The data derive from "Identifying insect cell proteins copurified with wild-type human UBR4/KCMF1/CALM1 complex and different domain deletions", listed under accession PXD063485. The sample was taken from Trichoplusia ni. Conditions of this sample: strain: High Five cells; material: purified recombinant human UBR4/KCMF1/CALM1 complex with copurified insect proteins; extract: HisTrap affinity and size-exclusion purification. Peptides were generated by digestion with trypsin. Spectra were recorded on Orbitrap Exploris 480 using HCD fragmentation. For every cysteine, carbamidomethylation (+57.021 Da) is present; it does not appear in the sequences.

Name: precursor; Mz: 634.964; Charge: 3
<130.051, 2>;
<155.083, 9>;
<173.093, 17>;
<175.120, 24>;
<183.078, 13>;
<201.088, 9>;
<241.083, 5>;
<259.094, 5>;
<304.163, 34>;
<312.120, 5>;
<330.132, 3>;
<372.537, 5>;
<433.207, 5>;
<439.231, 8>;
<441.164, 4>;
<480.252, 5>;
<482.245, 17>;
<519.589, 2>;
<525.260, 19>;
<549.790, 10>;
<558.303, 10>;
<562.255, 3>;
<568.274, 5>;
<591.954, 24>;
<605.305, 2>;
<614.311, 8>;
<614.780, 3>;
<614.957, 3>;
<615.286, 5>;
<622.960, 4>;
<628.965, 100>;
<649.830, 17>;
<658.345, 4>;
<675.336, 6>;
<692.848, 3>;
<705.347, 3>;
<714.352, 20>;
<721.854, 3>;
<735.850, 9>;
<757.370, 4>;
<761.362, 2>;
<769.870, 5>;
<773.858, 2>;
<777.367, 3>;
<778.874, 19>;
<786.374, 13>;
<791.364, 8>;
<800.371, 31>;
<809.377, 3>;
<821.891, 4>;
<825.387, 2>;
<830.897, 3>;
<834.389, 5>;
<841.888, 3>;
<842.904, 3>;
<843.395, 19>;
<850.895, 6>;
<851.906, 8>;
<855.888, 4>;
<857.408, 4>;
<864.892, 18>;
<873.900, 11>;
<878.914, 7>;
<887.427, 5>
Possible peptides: {"EAEEEAERQRLEEER": "99%"}
PTMs: none
Molecular formula: C75H123N25O33
Matched intensity: 79%
Backbone bonds with an ion: 11 of 14
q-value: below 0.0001
Source protein: Uncharacterized abhydrolase domain-containing protein DDB_G0269086-like (LOC113499605, A0A7E5W617)
Location: 536-550
Taxon: Trichoplusia ni
Precursor neutral mass: 1901.870 Da
Residues the ladder does not order: A6-E7, Q9-R10
Ions assigned:
173.09	a2
175.12	y1
183.08	b2-H2O
201.09	b2
241.08	int(EE-H2O)
259.09	int(EE)
304.16	y2
312.12	b3-H2O
330.13	b3
433.21	y3
441.16	b4-H2O
480.25	y7++
525.26	y12+++
549.79	y8-NH3++
558.30	y8++
562.26	y4
568.27	y13+++
591.95	y14+++
614.31	y9-NH3++
614.78	b10++
615.29	b10++ 13C
628.97	p-H2O+++
649.83	y10-NH3++
658.35	y10++
675.34	y5
714.35	y11-NH3++
735.85	b12++
778.87	y12-NH3++
791.36	b13-H2O++
800.37	b13++
842.90	y13-H2O++
843.40	y13-NH3++
851.91	y13++
855.89	b14-H2O++
864.89	b14++
878.91	y14-NH3++
887.43	y14++